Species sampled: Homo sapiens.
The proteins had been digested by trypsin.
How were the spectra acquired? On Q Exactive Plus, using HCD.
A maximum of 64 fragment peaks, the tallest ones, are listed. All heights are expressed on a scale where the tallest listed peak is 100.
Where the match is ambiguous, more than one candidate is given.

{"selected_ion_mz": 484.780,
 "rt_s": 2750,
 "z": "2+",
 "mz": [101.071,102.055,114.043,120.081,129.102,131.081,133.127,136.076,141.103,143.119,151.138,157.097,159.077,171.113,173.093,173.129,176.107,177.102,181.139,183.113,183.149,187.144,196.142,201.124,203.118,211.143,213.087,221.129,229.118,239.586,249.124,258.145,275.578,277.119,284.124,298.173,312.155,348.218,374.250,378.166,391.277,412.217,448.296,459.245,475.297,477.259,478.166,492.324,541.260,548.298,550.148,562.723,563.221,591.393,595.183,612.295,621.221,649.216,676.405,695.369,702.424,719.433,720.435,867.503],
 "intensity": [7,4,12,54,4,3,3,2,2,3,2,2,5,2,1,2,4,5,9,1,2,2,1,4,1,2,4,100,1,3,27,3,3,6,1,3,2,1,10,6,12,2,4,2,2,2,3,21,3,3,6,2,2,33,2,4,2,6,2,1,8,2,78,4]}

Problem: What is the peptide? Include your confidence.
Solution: TFEVTPIR(+6) (almost certain, 99%)

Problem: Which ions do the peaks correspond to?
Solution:
102.055 → imm E
120.081 → imm F
173.129 → int(VT-CO)
181.139 → y1
183.113 → int(VT-H2O)
183.149 → int(PI-CO)
201.124 → int(VT)
211.143 → int(PI)
221.129 → a2
229.118 → int(EV)
249.124 → b2
277.119 → int(FE)
374.250 → y3-NH3
378.166 → b3
391.277 → y3
475.297 → y4-NH3
492.324 → y4
591.393 → y5
702.424 → y6-H2O
720.435 → y6
867.503 → y7

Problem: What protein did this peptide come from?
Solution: Delta(14)-sterol reductase LBR (LBR, Q14739), residues 196 to 203.